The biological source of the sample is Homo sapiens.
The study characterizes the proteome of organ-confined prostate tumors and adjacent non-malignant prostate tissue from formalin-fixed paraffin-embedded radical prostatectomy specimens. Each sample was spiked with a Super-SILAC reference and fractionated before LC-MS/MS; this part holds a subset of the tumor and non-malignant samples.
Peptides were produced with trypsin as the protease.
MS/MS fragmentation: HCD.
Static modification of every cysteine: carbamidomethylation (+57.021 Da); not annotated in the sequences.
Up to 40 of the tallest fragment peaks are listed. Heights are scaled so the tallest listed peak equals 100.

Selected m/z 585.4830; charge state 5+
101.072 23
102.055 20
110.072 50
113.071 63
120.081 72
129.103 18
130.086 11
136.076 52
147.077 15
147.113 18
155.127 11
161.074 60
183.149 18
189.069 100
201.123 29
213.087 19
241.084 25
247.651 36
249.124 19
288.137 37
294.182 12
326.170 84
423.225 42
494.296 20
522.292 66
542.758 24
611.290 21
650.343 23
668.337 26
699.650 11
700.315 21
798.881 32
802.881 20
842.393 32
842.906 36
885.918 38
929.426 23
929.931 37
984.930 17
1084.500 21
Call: GMVPLDPVQESSSFDLHHEATQSHFK
Estimated probability: 0.90
Modifications: none | Chemical formula: C128H191N35O42S | Calculated monoisotopic mass: 2922.3607 Da | Matched intensity: 67% | Bond coverage: 10 of 25 | Protein match: Zinc finger protein with KRAB and SCAN domains 1 (ZKSCAN1, P17029) | Position in protein: 156-181 | Organism: Homo sapiens | Stretches of unproven order: G1-M2, P4-E10, F14-L16, H18-H24
Peak annotations: immonium Q at 101.072; immonium E at 102.055; immonium H at 110.072; immonium F at 120.081; y1-H2O at 129.103; y1-NH3 at 130.086; y1 at 147.113; a2 at 161.074; b2 at 189.069; int DP at 213.087; b3 at 288.137; y2 at 294.182; int PLD at 326.170; int PLDP at 423.225; int PLDPV at 522.292; y9^2 at 542.758; y10^2 at 611.290; y13^2 at 798.881; y14^2 at 842.393; y15^2 at 885.918; y16^2 at 929.426; y16^2 isotope at 929.931; y17-H2O^2 at 984.930; y9 at 1084.500